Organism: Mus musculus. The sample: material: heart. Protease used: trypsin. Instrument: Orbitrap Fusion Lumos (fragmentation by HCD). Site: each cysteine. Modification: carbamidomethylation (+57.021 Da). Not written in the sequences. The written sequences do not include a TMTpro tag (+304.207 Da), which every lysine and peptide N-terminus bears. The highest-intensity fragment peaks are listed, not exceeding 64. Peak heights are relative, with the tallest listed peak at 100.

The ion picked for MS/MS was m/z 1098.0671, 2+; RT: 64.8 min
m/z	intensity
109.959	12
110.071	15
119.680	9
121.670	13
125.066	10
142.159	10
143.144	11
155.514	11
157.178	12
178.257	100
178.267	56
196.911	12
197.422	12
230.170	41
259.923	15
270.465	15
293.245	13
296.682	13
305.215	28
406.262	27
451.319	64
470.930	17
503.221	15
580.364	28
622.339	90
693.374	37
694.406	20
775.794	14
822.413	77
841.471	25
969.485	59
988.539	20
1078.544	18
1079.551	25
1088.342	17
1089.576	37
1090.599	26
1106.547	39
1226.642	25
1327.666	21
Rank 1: TTDAEFHTFFNEK
Certainty: confident
Modifications: only the fixed ones
Chemical formula: C88[13C]14H149N19[15N]4O30
Calculated mass: 2194.1192 Da
Precursor error: +0.2 ppm
Bond coverage: 11 of 12
Protein match: Prothrombin (F2, P19221)
Observed mass: 2194.120 Da
Explained peaks:
109.959	12	none
110.071	15	imm(H)
119.680	9	none
121.670	13	none
125.066	10	none
142.159	10	none
143.144	11	none
155.514	11	none
157.178	12	none
178.257	100	none
178.267	56	none
196.911	12	none
197.422	12	none
230.170	41	none
259.923	15	none
270.465	15	none
293.245	13	none
296.682	13	none
305.215	28	tag ion
406.262	27	b1
451.319	64	y1
470.930	17	none
503.221	15	none
580.364	28	y2
622.339	90	b3
693.374	37	b4
694.406	20	y3
775.794	14	none
822.413	77	b5
841.471	25	y4
969.485	59	b6
988.539	20	y5
1078.544	18	a7
1079.551	25	none
1088.342	17	none
1089.576	37	y6
1090.599	26	none
1106.547	39	b7
1226.642	25	y7
1327.666	21	none